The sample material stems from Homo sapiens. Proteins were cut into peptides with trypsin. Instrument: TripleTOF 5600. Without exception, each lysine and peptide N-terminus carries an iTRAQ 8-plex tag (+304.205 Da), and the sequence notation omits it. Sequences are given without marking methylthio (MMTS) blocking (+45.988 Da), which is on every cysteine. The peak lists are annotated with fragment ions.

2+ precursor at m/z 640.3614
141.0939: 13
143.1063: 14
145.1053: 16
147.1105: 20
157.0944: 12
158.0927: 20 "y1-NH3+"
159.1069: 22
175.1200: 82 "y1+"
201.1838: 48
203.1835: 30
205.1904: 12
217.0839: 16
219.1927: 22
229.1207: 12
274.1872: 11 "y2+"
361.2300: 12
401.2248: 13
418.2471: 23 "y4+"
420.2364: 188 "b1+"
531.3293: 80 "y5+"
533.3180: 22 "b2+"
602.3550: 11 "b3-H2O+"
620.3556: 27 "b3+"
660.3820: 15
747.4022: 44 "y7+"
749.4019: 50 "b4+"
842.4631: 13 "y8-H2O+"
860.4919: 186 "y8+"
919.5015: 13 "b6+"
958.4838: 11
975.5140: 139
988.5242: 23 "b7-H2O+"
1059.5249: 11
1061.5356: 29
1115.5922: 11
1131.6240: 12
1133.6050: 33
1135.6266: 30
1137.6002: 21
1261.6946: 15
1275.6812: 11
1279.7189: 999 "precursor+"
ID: DLSELGSVR
Assignment confidence: 99%
Explained intensity: 75% | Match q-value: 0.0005 | Protein match: Plectin (PLEC, Q15149) | Species: Homo sapiens | Order not shown by the fragments: none